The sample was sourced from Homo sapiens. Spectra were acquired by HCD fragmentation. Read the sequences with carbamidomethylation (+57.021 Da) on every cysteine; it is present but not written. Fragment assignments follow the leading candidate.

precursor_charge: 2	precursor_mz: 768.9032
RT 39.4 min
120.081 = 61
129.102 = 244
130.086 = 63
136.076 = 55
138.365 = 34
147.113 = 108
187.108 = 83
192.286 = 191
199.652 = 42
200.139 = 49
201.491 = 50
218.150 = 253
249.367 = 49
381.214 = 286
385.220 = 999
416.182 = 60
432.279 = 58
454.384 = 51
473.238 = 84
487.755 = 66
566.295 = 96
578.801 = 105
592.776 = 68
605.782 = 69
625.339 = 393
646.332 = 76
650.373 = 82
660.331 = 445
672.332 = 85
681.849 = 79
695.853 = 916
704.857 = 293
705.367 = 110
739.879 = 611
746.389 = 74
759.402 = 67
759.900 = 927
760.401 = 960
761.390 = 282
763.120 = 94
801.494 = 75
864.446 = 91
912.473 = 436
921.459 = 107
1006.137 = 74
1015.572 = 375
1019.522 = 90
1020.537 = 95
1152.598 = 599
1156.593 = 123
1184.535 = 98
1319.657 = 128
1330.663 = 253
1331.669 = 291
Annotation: 147.113 = y1, 218.150 = y2, 381.214 = y3, 625.339 = y5, 1152.598 = y9, 385.220 = b3, 650.373 = b5, 912.473 = b7, 1156.593 = b9, 578.801 = b9 2+, 1319.657 = b10, 660.331 = b10 2+, 695.853 = b11 2+, 129.102 = y1-H2O, 130.086 = y1-NH3, 200.139 = y2-H2O, 681.849 = y11-H2O 2+, 759.900 = precursor-H2O 2+, 120.081 = imm. F, 136.076 = imm. Y, 760.401 = precursor-H2O 2+ iso1
Candidate peptides: {"RLDHKFDLMYAK": 0.99}
Formula: C70H109N19O18S; Measured neutral mass: 1535.792 Da